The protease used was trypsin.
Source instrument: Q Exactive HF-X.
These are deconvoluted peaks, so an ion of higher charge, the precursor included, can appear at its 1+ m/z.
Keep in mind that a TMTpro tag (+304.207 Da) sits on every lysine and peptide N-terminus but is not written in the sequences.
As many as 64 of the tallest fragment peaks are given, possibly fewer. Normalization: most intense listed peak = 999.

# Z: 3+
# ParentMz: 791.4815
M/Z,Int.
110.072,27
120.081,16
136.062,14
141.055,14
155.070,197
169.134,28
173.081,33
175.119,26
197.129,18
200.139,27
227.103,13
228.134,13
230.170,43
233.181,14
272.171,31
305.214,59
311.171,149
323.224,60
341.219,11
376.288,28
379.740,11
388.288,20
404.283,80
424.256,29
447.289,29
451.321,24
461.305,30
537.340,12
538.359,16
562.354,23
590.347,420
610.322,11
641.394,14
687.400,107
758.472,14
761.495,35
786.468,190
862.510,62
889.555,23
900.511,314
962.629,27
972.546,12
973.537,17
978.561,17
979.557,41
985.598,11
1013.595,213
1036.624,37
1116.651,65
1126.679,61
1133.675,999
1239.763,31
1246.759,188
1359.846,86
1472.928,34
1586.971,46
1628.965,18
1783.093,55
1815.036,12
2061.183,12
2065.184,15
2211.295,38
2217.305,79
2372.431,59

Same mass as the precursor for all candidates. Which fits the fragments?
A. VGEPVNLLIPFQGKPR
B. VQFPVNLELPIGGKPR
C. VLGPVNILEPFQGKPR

A.

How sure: almost certain
Ions assigned:
- y7, 1133.68
- b3, 590.35
- b6, 900.51
- b7, 1013.60
- b5, 786.47
- y8, 1246.76
- int PVN, 311.17
- b4, 687.40
- y9, 1359.85
- b1, 404.28
- y7-NH3, 1116.65
- int PFQGK, 862.51
- b8, 1126.68
- intact tag, 305.21
- p, 2372.43
- y13, 1783.09
- y11, 1586.97
- y6, 1036.62
- y4, 761.50
- y10, 1472.93
- b9, 1239.76
- y2, 272.17
- b2, 461.31
- int PVNL, 424.26
- int PV-CO, 169.13
- a1, 376.29
- int NL-CO, 200.14
- y1, 175.12
- a3, 562.35
- y5, 889.56
- int PV, 197.13
- F immonium, 120.08
- a5, 758.47
- int EP, 227.10
- int NL, 228.13
- int PVNLL, 537.34
- int NLL, 341.22
- a7, 985.60